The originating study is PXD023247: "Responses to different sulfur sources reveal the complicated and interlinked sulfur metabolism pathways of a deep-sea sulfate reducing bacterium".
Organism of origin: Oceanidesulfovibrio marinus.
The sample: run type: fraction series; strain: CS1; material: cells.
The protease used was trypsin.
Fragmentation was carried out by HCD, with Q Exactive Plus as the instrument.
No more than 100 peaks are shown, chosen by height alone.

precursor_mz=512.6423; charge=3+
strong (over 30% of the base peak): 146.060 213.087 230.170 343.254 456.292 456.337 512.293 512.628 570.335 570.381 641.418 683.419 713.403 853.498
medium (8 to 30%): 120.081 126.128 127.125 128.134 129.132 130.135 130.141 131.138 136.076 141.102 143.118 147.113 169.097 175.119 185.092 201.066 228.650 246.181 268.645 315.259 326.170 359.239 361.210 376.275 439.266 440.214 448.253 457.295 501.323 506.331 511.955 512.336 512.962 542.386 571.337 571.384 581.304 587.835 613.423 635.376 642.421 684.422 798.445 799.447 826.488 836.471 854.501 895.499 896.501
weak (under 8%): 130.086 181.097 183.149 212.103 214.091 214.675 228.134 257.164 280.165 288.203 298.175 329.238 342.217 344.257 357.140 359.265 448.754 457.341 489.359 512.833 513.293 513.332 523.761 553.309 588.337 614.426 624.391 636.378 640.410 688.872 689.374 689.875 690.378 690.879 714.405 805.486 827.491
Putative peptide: (+229.16)-LINAPDINPAIR
Estimated confidence: very high, 99%
Modifications: a TMT 6/10/11-plex tag on the N-terminus
Error: +1.1 ppm
Cleavages seen: 11 of 11
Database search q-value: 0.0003
Stretches of unproven order: none
Explained peaks:
b3	570.381
y4	456.292
PD internal	213.087
b4	641.418
y5	570.335
b1	343.254
b6	853.498
b2	456.337
y6	683.419
cleaved tag	230.170
y1	175.119
y7	798.445
y8	895.499
b3 13C	571.384
a4	613.423
reporter	131.138
reporter	126.128
reporter	130.141
reporter	128.134
y4 13C	457.295
reporter	127.125
y8++	448.253
b4 13C	642.421
y4++	228.650
reporter	129.132
PD-CO internal	185.092
reporter	130.135
b6 13C	854.501
AP internal	169.097
y8 13C	896.501
y4-NH3	439.266
y6 13C	684.422
y5 13C	571.337
a1	315.259
AP-CO internal	141.102
y7 13C	799.447
PDIN internal	440.214
a3	542.386
y3	359.239
PDI internal	326.170
b6-NH3	836.471
IN internal	228.134
b2 13C	457.341
y8++ 13C	448.754
y5-NH3	553.309
y6++	342.217
b4-NH3	624.391
NP internal	212.103
b1 13C	344.257
y2	288.203
a4 13C	614.426
PD internal 13C	214.091